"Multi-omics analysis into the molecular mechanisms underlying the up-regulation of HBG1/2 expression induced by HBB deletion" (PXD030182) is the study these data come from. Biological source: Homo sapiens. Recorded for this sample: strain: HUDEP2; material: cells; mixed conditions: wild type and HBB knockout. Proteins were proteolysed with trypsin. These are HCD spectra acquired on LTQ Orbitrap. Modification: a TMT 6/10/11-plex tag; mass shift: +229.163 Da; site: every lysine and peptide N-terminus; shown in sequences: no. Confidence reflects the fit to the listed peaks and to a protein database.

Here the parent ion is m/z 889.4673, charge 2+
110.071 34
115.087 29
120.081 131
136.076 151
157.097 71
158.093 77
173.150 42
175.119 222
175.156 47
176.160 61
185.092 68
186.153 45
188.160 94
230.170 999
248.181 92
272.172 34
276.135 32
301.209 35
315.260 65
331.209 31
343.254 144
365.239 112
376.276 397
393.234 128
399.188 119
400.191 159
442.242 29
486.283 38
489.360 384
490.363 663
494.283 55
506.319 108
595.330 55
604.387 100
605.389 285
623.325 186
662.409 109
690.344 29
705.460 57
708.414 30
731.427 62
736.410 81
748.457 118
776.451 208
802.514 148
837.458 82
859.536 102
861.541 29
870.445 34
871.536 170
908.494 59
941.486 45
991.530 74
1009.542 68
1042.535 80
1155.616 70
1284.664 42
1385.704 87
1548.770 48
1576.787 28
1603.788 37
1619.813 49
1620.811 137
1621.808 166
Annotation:
175.119,y1 +R
331.209,y3 +GV
870.445,y7
941.486,y8 +A
1042.535,y9 +T
1155.616,y10 +I
1284.664,y11 +E
1385.704,y12 +T
393.234,b1 +Y
494.283,b2 +T
623.325,b3 +E
736.410,b4 +I
837.458,b5 +T
908.494,b6 +A
1009.542,b7 +T
158.093,y1-NH3
442.242,y4-NH3
991.530,b7-H2O
365.239,a1
595.330,a3
708.414,a4
120.081,immonium F
136.076,immonium Y
230.170,intact tag
Plausible peptides:
1) YTEITATYFQGVR, firm
PTMs: only the fixed ones
Theoretical neutral mass: 1776.9249 Da
Share of listed intensity explained: 39%
Bonds covered: 9 of 12
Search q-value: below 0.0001
Protein match: Glycogen debranching enzyme (AGL, P35573)
Neutral mass: 1776.920 Da